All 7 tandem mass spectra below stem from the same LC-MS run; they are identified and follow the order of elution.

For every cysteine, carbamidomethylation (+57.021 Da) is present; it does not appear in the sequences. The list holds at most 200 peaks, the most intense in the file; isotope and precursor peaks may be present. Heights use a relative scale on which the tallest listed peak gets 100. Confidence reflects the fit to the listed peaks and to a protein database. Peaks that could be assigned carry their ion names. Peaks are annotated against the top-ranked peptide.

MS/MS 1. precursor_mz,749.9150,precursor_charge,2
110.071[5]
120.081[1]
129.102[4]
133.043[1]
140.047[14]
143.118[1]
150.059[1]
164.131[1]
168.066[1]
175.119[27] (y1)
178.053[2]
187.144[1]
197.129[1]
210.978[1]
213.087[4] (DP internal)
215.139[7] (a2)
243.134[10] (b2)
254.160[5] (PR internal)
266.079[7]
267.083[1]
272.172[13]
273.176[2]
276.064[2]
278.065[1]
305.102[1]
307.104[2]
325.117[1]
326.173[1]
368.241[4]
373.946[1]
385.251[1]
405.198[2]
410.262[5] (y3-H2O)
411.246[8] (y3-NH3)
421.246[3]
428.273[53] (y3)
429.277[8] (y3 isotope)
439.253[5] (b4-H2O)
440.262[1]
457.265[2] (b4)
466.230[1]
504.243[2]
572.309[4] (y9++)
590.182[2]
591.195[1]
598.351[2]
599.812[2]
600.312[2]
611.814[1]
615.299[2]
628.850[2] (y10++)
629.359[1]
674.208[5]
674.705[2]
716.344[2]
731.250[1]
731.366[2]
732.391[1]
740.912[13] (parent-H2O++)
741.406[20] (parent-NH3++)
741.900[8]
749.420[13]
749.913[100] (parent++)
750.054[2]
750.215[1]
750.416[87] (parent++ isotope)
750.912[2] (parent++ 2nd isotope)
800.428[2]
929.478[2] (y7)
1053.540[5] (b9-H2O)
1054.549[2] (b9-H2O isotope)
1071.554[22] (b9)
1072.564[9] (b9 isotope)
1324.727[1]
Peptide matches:
#1 ELLTLEEKDPRR: confident, 99%
Precursor neutral mass: 1497.815 Da

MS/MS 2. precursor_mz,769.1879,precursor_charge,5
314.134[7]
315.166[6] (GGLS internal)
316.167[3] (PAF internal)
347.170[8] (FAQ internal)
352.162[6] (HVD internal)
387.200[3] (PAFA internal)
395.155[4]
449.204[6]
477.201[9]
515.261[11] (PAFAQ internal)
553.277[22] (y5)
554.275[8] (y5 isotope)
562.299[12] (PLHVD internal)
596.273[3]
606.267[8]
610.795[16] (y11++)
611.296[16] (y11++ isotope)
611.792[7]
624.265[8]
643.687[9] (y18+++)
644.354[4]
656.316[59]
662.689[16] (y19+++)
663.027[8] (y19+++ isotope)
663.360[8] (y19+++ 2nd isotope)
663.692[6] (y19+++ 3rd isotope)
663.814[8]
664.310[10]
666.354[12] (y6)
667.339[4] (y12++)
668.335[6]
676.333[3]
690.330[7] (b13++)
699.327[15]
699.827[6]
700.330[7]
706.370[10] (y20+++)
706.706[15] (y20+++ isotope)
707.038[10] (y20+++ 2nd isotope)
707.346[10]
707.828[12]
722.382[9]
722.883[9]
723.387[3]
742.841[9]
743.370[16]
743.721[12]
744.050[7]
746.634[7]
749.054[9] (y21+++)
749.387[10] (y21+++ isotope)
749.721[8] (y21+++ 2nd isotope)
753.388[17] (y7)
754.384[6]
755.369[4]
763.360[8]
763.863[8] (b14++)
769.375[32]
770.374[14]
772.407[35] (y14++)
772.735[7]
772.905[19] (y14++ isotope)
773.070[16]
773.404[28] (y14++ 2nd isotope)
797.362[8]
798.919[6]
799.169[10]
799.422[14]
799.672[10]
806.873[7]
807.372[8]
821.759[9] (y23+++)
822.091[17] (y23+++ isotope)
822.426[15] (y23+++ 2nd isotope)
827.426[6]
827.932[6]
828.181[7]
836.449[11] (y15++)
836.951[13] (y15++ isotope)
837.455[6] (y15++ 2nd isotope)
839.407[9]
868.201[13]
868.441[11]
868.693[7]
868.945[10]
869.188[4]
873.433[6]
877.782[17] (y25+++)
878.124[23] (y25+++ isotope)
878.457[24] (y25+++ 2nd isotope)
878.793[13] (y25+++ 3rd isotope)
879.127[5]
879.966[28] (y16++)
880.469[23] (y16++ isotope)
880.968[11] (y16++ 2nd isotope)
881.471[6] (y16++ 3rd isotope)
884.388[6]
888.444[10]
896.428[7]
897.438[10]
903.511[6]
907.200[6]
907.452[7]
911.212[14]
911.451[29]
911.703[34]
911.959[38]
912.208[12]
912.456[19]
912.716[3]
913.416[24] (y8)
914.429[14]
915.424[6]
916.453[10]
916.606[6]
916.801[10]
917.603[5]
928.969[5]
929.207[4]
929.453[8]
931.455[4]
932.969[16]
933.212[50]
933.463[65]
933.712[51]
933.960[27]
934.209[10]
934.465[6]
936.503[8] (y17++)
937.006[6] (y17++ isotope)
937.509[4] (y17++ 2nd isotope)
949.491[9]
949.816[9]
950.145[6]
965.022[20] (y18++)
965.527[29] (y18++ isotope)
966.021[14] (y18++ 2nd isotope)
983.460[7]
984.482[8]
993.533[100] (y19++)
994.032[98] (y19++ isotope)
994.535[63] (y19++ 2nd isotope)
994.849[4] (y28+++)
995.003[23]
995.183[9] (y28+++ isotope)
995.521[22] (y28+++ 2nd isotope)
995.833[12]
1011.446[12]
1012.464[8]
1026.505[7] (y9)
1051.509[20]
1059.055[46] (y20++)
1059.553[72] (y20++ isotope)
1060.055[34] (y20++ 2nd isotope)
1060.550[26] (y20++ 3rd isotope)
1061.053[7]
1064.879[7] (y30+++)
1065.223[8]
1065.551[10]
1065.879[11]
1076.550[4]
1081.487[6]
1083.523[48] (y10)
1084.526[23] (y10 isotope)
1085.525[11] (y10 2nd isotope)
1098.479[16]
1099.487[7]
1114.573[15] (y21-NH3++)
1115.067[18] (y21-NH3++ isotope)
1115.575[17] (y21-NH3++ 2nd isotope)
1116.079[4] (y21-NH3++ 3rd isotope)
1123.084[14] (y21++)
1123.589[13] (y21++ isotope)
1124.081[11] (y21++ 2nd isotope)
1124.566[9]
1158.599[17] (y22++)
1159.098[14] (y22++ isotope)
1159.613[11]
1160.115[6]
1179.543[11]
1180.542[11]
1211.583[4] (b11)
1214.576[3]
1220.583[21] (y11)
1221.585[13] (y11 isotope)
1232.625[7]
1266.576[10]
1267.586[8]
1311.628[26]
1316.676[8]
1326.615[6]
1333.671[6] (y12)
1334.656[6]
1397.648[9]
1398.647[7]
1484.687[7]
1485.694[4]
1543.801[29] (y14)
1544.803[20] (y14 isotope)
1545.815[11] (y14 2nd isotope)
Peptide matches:
#1 LSGDYNPLHVDPAFAQMGGLSKPILHGLCSLGYSAR: confident, 99%
Precursor neutral mass: 3840.903 Da

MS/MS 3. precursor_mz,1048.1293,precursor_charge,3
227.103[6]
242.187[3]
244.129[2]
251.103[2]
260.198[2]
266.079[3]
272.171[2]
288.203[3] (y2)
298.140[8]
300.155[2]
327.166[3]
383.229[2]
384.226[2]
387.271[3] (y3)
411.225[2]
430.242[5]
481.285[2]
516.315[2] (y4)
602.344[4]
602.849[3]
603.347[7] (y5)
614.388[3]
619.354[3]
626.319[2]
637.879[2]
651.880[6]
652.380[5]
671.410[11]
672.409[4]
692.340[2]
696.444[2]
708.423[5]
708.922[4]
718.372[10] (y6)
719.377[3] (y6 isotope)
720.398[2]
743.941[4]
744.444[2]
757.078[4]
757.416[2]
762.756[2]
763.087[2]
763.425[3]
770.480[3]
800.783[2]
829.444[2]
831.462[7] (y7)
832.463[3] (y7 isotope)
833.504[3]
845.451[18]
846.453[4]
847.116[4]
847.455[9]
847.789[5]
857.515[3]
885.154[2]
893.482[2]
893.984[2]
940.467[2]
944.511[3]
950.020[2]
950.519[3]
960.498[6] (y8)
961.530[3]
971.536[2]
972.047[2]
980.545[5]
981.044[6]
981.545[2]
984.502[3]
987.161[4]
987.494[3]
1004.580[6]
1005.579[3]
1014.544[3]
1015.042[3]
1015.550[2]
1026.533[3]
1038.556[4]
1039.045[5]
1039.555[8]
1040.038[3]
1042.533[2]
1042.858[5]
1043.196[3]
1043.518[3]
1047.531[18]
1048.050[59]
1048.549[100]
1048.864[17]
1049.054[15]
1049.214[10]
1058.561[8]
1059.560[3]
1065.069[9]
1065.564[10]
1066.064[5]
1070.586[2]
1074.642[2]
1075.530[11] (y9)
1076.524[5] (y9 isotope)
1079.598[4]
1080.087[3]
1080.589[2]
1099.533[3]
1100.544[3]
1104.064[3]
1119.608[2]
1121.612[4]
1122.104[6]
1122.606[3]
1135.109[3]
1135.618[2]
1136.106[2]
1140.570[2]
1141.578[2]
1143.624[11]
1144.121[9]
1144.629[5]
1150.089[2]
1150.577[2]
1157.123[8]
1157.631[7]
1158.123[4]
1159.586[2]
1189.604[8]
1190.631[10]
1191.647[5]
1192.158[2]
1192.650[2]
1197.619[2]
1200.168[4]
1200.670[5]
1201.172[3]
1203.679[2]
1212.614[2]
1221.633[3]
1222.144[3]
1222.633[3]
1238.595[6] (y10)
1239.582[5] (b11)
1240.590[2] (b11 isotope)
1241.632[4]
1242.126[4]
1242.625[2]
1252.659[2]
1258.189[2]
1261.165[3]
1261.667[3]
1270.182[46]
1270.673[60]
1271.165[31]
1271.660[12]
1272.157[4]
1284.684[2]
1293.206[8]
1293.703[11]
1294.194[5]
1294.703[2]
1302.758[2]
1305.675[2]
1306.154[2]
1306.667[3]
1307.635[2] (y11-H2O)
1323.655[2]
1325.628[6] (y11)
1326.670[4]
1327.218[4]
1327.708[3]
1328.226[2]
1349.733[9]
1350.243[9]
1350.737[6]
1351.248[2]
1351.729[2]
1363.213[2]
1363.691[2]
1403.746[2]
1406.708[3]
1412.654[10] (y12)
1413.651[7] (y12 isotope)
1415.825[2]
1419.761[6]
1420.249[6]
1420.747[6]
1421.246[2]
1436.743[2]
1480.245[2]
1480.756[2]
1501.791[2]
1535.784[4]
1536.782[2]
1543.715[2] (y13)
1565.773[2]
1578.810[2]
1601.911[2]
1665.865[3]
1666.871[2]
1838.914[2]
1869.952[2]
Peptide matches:
#1 SIYSFDNLNNAASDSMSSYDELDSEVIR: fairly confident, 90%
Precursor neutral mass: 3141.366 Da

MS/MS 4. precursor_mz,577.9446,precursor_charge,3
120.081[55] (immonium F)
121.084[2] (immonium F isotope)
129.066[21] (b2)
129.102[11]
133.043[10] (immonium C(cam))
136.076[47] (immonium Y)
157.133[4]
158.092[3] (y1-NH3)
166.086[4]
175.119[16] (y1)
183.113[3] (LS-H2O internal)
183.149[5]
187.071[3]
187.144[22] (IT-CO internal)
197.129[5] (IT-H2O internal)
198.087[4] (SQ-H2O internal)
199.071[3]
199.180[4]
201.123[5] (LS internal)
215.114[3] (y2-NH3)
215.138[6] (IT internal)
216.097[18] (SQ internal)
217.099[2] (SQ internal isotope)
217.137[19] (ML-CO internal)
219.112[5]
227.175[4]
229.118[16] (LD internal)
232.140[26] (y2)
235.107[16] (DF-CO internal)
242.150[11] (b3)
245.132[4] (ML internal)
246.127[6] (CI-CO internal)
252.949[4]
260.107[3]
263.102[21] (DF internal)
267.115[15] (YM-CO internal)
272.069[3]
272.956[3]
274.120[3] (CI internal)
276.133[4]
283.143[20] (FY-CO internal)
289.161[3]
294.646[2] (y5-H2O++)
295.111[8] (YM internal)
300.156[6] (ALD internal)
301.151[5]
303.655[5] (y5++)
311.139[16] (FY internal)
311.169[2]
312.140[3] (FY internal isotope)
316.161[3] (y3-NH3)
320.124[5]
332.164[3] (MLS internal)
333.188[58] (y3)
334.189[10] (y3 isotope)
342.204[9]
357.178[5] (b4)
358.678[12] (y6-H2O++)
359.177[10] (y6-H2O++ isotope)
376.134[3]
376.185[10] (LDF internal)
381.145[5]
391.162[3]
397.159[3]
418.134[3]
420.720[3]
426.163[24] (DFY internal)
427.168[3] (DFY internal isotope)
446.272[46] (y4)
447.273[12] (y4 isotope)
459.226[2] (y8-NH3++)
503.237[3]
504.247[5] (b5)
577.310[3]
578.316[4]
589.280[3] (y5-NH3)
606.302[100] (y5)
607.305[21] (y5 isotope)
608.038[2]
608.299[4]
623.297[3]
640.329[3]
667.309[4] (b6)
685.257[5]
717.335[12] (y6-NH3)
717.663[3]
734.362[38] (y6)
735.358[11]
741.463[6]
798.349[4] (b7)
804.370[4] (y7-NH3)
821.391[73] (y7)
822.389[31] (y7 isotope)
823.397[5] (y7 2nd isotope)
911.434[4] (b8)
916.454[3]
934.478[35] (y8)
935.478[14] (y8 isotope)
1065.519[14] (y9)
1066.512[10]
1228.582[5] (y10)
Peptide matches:
#1 GALDFYMLSQCITGR: confident, 99%
Precursor neutral mass: 1730.812 Da

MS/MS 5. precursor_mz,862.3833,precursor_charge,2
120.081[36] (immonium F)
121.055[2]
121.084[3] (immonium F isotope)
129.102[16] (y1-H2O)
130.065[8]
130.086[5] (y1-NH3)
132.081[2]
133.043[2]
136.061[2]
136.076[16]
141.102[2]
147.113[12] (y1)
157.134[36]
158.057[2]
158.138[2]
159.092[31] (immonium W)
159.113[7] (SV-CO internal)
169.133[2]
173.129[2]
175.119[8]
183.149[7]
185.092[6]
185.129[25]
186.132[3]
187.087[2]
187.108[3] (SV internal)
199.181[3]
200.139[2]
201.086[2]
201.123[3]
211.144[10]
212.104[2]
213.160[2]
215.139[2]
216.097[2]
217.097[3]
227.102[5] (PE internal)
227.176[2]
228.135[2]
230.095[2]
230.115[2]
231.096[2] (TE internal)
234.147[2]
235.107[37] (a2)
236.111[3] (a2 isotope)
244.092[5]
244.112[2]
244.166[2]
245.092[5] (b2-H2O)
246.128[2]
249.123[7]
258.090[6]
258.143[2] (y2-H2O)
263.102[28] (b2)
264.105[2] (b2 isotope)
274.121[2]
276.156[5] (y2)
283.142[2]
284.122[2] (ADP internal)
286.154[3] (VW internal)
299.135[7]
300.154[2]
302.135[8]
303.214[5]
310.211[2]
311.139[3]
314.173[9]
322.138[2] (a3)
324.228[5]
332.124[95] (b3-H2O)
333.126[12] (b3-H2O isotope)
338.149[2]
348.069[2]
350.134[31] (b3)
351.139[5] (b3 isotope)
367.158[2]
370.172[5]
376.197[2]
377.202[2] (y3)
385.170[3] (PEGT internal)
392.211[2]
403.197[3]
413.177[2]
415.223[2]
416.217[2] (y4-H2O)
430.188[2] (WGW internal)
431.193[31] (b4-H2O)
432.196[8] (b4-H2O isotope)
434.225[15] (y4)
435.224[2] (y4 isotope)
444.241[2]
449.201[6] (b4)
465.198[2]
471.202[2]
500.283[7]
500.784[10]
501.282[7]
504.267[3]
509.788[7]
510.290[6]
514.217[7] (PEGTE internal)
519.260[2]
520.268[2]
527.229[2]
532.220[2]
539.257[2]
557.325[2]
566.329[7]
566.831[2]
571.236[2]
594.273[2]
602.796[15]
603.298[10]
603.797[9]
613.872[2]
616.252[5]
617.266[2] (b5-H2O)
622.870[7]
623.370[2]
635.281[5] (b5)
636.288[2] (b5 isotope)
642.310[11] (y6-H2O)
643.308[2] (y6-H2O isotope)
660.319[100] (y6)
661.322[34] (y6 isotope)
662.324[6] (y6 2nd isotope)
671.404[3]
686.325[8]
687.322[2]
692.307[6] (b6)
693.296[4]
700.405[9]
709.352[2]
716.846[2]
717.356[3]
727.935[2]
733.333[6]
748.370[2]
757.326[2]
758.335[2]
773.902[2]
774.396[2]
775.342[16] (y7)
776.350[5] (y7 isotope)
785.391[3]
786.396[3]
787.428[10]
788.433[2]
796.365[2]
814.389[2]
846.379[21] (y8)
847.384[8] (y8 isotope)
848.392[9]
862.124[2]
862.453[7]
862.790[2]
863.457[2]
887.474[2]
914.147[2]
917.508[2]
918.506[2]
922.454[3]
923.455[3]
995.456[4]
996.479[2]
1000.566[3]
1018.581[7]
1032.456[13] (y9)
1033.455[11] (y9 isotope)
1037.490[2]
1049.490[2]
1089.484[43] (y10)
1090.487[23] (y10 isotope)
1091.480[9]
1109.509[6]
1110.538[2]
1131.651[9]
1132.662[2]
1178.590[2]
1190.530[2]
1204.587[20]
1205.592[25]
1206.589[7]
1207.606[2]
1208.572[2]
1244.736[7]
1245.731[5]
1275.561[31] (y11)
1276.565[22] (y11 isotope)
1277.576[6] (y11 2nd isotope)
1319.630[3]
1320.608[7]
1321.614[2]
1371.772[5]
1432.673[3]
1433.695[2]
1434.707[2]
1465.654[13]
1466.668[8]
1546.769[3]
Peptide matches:
#1 DFSVWGWADPEGTEK: confident, 99%
Precursor neutral mass: 1722.752 Da

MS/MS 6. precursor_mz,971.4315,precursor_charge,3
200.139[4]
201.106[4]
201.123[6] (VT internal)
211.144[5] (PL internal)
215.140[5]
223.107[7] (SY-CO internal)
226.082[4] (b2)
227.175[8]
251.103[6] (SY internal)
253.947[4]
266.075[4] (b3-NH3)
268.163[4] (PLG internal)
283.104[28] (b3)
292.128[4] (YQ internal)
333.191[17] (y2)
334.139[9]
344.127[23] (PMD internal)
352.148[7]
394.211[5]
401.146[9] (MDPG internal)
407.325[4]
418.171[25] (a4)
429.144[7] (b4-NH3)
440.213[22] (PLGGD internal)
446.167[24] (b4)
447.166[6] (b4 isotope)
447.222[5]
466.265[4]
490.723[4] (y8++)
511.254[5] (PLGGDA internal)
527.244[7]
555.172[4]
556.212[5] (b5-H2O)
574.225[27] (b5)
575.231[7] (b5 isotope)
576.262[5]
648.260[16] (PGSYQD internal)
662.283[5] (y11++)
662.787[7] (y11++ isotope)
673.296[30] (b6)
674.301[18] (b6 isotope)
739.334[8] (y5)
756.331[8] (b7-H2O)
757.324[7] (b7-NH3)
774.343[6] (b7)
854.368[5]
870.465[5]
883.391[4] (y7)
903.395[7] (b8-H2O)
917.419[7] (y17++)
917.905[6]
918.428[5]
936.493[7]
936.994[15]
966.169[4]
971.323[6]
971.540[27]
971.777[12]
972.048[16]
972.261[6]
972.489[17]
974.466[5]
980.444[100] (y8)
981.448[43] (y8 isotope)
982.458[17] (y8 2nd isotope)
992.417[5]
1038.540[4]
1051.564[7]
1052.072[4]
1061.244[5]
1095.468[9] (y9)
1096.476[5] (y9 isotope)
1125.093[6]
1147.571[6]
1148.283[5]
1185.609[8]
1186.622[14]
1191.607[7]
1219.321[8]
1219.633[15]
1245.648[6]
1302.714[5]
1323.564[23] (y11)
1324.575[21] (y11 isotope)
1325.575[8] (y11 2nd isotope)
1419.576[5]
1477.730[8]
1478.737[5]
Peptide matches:
#1 [Gln->pyro-Glu]-QNGYQVTFASPLGGDAPMDPGSYQDWK: confident, 99%
Precursor neutral mass: 2911.273 Da

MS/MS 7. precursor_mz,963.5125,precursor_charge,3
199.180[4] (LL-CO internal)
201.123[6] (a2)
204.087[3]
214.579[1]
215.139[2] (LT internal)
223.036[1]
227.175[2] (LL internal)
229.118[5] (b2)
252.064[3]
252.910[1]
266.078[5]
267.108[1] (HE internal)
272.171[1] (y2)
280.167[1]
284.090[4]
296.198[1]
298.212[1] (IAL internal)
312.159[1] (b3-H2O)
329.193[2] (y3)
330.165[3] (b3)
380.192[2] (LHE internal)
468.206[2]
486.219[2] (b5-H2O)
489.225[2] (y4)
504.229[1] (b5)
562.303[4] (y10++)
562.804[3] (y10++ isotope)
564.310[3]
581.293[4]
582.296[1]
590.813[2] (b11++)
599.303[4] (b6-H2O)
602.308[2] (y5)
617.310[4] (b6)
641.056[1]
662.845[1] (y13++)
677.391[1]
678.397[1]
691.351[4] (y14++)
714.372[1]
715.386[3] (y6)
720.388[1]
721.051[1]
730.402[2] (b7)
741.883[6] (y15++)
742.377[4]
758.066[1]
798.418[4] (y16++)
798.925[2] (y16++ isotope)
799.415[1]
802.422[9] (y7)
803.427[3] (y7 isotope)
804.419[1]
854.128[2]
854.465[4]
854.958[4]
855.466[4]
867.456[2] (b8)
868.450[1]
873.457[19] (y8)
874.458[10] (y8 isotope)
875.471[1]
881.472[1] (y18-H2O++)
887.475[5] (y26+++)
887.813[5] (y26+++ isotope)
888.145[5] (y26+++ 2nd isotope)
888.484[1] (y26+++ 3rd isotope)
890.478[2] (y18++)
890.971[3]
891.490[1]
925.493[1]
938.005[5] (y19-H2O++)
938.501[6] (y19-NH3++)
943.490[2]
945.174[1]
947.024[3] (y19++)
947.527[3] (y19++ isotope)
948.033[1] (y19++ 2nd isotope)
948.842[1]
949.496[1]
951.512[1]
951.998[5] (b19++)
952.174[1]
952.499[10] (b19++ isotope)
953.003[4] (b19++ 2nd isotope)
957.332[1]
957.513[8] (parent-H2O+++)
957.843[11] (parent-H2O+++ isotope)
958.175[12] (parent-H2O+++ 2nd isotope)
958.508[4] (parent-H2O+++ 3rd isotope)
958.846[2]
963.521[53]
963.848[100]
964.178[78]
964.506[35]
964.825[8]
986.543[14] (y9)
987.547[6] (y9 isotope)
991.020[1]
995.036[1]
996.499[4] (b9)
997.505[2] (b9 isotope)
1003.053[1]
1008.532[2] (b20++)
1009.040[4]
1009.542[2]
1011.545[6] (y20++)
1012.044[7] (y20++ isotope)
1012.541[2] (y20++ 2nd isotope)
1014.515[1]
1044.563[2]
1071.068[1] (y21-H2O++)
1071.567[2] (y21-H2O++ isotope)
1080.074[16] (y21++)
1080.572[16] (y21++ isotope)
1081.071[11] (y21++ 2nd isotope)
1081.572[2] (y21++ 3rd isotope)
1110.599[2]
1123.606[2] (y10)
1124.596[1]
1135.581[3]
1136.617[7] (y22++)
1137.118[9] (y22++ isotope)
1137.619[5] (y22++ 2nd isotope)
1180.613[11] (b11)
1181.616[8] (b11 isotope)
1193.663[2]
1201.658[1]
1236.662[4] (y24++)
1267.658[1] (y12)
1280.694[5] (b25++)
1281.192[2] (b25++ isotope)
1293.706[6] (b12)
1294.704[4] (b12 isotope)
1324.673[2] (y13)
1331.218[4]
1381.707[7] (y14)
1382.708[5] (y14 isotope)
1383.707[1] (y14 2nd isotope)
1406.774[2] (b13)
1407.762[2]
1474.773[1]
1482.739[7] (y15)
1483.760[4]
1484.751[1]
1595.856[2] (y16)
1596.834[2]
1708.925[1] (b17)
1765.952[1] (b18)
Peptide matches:
#1 DLTSSLLHEIALLTGGSGHLASLLCGPR: confident, 99%
Precursor neutral mass: 2887.516 Da

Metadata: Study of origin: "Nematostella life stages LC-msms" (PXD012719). This sample is of Nematostella vectensis origin. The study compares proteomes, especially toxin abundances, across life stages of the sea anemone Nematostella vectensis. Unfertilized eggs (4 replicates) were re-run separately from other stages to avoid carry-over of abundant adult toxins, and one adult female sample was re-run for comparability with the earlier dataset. The proteins underwent trypsin digestion. Fragmentation: HCD; instrument: Q Exactive.